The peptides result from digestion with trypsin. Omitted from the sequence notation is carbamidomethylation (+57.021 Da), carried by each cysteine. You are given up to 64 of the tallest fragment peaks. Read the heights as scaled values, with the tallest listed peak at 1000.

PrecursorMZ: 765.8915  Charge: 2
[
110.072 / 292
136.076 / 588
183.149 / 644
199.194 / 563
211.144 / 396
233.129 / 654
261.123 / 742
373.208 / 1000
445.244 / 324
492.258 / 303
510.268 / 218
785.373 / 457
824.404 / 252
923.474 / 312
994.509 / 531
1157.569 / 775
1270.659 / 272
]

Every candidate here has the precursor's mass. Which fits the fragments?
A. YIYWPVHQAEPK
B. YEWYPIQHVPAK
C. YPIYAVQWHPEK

C

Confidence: 99%
Assignments: y(3) (373.21), y(4) (510.27), y(6) (824.40), y(7) (923.47), y(8) (994.51), y(9) (1157.57), y(10) (1270.66), b(2) (261.12), y(4)-H2O (492.26), a(2) (233.13), internal-PI-CO (183.15), internal-PI (211.14), internal-PIYA (445.24), immonium H (110.07), immonium Y (136.08)